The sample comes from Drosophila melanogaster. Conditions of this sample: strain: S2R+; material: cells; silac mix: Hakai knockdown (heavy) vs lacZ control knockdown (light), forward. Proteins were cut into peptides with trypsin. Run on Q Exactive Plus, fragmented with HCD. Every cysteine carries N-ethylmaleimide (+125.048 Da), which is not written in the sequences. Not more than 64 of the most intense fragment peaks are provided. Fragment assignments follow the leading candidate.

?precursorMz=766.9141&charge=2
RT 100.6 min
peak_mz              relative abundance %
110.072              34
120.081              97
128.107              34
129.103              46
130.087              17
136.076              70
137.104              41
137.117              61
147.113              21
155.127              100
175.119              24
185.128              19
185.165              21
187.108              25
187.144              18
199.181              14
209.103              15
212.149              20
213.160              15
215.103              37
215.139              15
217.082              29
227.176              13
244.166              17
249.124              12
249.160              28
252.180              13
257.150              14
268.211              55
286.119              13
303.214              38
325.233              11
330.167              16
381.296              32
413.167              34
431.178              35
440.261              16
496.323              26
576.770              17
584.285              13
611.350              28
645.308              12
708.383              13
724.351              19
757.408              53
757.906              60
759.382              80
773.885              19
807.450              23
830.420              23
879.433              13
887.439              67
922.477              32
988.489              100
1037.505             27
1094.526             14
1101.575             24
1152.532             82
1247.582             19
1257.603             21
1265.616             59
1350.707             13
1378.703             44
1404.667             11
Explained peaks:
y1 +K(+8) 155.127
y2 +L 268.211
y3 +L 381.296
y4 +D 496.323
y5 +D 611.350
b5 708.383
b6 +V 807.450
b7 +D 922.477
b8 +D 1037.505
b9 +D 1152.532
b9^2+ 576.770
b10 +L 1265.616
b11 +L 1378.703
y1-H2O 137.117
a11 1350.707
parent-H2O^2+ 757.906
Interpretation: R(+10)QWNLVDDDLLK(+8) (0.99)
Modifications: a heavy SILAC label on R1 and a heavy SILAC label on K12 | Formula: C55[13C]12H107N13[15N]6O21 | Precursor mass error: +1.5 ppm | Explained intensity: 33% | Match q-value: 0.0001 | Neutral mass: 1531.814 Da | Order not fixed by the main ion series: R1-L5